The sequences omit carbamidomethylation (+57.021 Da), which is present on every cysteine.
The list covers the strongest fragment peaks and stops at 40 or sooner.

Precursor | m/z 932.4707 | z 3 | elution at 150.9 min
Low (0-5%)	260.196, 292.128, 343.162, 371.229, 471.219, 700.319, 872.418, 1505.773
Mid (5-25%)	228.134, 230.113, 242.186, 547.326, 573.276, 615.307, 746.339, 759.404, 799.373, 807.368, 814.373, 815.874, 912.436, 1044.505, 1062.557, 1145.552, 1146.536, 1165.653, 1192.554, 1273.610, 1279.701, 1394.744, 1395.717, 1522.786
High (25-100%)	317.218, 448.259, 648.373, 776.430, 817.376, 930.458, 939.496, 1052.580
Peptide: LKEEDMALNTQQDNILYQTVMGLK, probability 99%
Formula: C120H199N31O41S2
Precursor error: +0.8 ppm
Intensity explained: 89%
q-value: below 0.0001
Species: Mus musculus
Neutral mass: 2794.390 Da
Order not fixed by the main ion series: L1-K2, E4-M6, L23-K24
Fragment matches:
m/z 260.196: y2
m/z 317.218: y3
m/z 448.259: y4
m/z 547.326: y5
m/z 648.373: y6
m/z 776.430: y7
m/z 939.496: y8
m/z 1052.580: y9
m/z 1165.653: y10
m/z 1279.701: y11
m/z 1394.744: y12
m/z 1522.786: y13
m/z 242.186: b2
m/z 371.229: b3
m/z 746.339: b6
m/z 817.376: b7
m/z 930.458: b8
m/z 1044.505: b9
m/z 1145.552: b10
m/z 573.276: b10^2
m/z 1273.610: b11
m/z 815.874: b14^2
m/z 872.418: b15^2
m/z 759.404: y7-NH3
m/z 1505.773: y13-NH3
m/z 799.373: b7-H2O
m/z 807.368: b14-NH3^2
m/z 228.134: int LN
m/z 230.113: int TQ
m/z 292.128: int YQ
m/z 343.162: int DNI
m/z 471.219: int QDNI

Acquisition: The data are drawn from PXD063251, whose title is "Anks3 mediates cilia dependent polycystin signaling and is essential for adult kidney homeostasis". Sample origin: Mus musculus. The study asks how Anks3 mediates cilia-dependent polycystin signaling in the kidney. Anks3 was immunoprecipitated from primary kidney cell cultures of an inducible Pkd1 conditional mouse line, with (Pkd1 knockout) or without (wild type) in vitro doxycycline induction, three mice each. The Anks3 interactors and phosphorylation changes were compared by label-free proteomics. Conditions of this sample: strain: Pkd1 flox/flox; Pax8rtTA; TetOCre; material: primary kidney cell culture; extract: anti-Anks3 immunoprecipitate, 75 kDa gel band. Protease for the digest: trypsin. These spectra were measured on Q Exactive Plus.